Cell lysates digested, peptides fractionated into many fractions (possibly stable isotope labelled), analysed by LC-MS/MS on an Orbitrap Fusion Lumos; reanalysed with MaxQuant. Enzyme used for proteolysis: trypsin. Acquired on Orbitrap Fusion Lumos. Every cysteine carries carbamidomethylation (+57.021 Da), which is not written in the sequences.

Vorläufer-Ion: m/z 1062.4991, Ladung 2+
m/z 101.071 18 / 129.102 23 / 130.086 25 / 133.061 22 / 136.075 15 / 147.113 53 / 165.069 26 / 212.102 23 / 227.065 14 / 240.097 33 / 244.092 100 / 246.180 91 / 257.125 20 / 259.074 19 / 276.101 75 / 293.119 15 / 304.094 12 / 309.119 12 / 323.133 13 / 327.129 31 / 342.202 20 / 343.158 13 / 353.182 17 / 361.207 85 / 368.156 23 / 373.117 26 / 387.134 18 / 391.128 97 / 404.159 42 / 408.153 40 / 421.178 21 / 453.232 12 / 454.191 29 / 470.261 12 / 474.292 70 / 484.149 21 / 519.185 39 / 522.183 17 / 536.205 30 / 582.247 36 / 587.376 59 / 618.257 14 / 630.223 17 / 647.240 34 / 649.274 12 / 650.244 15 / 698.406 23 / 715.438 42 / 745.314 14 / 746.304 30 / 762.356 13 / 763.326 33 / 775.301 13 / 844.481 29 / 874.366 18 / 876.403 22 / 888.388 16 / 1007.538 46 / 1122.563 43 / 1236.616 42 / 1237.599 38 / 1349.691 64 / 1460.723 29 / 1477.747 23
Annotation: imm. Q (101.071) | y1-H2O (129.102) | y1-NH3 (130.086) | imm. Y (136.075) | y1 (147.113) | b2-NH3 (227.065) | b2 (244.092) | y2 (246.180) | internal QQ (257.125) | internal QM[+15.9949] (276.101) | b3-CH4SO (327.129) | internal LLD (342.202) | internal LND (343.158) | y3 (361.207) | b3-H2O (373.117) | b3 (391.128) | internal QM[+15.9949]Q (404.159) | internal QLLD (470.261) | y4 (474.292) | b4 (519.185) | internal NDYE (522.183) | y5 (587.376) | b5-NH3 (630.223) | b5 (647.240) | y6-NH3 (698.406) | y6 (715.438) | b6 (775.301) | y7 (844.481) | b7 (888.388) | y8 (1007.538) | y9 (1122.563) | y10 (1236.616) | y11 (1349.691) | y12-NH3 (1460.723) | y12 (1477.747)
Match: DQM[+15.9949]QQQLNDYEQLLDVK
Confidence: secure
Modified residues: oxidation on M3
Theoretical neutral mass: 2122.9841 Da
Error: -0.2 ppm
Bond coverage: 15 of 16
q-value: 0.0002